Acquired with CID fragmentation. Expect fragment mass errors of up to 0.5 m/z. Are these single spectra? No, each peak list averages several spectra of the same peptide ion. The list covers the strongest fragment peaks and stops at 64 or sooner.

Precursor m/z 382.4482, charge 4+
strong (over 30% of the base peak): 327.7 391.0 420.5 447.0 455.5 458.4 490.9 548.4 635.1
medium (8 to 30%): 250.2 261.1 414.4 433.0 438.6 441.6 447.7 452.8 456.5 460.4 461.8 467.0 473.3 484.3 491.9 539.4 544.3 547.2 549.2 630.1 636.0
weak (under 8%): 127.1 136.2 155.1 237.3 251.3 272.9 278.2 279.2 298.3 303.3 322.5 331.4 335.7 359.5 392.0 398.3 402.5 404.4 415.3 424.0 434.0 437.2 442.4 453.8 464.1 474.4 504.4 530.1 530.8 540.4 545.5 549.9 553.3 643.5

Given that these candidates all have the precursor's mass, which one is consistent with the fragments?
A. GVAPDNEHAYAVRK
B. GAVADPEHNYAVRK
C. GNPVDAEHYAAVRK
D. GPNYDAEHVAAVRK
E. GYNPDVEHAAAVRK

Best fit: D
Number of matched b and y ions: 9 for A, 11 for B, 12 for C, 22 for D and 16 for E.

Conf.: secure
Interpreted peaks:
y2 +RK	303.3
y4 +AV	473.3
y5 +A	544.3
y6 +V	643.5
y7++ +H	391.0
y7+++	261.1
y8++ +E	455.5
y9+++ +A	327.7
y10++ +D	548.4
y11++ +Y	630.1
y11+++	420.5
y12+++ +N	458.4
b2 +GP	155.1
b5 +NYD	547.2
y10-H2O++	539.4
a2	127.1
y9++ or y13+++	490.9
Imm-Y	136.2
y4 M+1	474.4